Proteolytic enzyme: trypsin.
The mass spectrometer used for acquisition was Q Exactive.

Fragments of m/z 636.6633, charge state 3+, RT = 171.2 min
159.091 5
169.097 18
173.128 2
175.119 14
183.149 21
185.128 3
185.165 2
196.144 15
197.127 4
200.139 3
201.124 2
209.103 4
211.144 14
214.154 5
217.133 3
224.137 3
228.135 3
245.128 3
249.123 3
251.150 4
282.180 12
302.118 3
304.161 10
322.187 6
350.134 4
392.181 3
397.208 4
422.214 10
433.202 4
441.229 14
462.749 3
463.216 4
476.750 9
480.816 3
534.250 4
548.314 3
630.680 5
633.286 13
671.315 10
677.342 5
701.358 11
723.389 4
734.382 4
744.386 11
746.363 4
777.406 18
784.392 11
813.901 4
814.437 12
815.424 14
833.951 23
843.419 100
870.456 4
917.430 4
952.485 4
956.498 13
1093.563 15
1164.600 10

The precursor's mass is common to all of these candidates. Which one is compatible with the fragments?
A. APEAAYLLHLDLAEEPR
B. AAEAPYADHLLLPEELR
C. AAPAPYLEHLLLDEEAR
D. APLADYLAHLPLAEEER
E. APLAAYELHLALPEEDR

Answer: D

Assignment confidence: 0.90
Fragment annotation: 843.419 [y7]; 183.149 [internal-PL-CO]; 169.097 [b2]; 1093.563 [y9]; 815.424 [b8]; 211.144 [internal-PL]; 175.119 [y1]; 633.286 [y5]; 956.498 [y8]; 282.180 [b3]; 744.386 [b7]; 1164.600 [y10]; 304.161 [y2]; 422.214 [y7++]; 476.750 [b9++]; 322.187 [internal-LAH]; 463.216 [internal-LADY]; 813.901 [y14++]; 870.456 [y15++]; 350.134 [internal-ADY]; 209.103 [internal-AH]; 746.363 [y6]; 397.208 [internal-PLAD]; 433.202 [y3]; 251.150 [internal-HL]; 952.485 [b9]; 392.181 [internal-DYL]; 185.128 [internal-LA]